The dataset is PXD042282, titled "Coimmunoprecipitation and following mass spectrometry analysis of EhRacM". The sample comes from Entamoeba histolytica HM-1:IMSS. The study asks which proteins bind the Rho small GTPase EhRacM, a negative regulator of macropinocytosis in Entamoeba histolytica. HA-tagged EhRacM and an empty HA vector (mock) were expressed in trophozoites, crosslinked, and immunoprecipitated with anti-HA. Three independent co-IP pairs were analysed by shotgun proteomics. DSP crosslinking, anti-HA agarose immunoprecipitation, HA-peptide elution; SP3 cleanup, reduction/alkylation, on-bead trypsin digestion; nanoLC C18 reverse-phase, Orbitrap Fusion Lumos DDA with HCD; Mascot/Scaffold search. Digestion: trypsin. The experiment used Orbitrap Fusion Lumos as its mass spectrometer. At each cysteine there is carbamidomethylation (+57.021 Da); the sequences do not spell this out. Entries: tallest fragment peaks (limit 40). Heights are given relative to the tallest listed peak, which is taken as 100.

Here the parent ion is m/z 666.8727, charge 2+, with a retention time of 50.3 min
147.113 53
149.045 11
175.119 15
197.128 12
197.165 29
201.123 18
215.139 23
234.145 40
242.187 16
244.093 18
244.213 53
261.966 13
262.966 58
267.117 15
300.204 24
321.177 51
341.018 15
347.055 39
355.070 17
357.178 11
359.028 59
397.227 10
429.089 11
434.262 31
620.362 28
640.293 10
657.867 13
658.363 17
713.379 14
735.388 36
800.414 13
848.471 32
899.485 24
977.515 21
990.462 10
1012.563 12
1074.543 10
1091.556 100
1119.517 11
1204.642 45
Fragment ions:
- 147.113: y1
- 234.145: y2
- 321.177: y3
- 434.262: y4
- 620.362: y6
- 735.388: y7
- 848.471: y8
- 977.515: y9
- 1091.556: y10
- 1204.642: y11
- 242.187: b2
- 713.379: b6
- 800.414: b7
- 899.485: b8
- 1012.563: b9
- 657.867: precursor-H2O^2
- 658.363: precursor-NH3^2
- 201.123: int LS
- 244.093: int NE
- 357.178: int INE
Top hit: KINEIDSVLSSK 0.99
Molecular formula: C57H101N15O21
Monoisotopic mass: 1331.7296 Da
Bonds covered: 11 of 11
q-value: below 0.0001
Source protein: Proteasome regulatory subunit, putative (EHI_182600, C4LV41)
Location: 216-227
Taxon: Entamoeba histolytica
Order not shown by the fragments: none